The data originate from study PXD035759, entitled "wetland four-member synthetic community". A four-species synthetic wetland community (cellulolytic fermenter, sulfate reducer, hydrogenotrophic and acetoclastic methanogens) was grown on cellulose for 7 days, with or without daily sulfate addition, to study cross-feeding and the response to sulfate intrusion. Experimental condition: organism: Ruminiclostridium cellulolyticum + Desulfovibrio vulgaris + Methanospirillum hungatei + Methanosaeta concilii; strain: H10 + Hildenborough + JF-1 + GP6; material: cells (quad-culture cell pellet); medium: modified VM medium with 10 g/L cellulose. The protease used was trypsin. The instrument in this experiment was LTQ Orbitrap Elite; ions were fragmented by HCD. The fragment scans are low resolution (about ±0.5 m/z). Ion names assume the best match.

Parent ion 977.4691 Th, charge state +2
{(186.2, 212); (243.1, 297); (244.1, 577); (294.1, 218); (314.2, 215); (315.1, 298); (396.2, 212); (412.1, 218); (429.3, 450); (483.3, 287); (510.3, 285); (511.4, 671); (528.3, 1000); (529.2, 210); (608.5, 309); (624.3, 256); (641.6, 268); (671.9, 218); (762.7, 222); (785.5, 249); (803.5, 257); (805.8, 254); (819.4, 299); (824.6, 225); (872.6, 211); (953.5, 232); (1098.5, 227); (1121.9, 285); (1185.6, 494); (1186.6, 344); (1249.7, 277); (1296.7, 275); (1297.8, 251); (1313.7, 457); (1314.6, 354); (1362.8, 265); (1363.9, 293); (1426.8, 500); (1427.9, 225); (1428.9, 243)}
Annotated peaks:
294.1,y2 +M[Oxidation]K
608.5,y5 +SNL
1098.5,y9
1185.6,y10 +S
1313.7,y11 +Q
1426.8,y12 +I
244.1,b3 +DAG
315.1,b4 +A
429.3,b5 +N
528.3,b6 +V
641.6,b7 +I
1296.7,y11-NH3
412.1,b5-NH3
510.3,b6-H2O
511.4,b6-NH3
624.3,b7-NH3
953.5,b10-NH3
529.2,b6 13C
1186.6,y10 13C
1297.8,y11-NH3 13C
1314.6,y11 13C
1427.9,y12 13C
Top hit: DAGANVIQSNTFQSNLM[Oxidation]K
Confidence in the match: very strong, 99%
Mods: oxidation on M17
Monoisotopic mass: 1952.9262 Da
Precursor mass error: -1.3 ppm
Backbone bonds with an ion: 9 of 17
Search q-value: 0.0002
Species: Ruminiclostridium cellulolyticum
Precursor neutral mass: 1952.924 Da
Order taken from the database: D1-G3, N10-Q13, S14-L16, M17-K18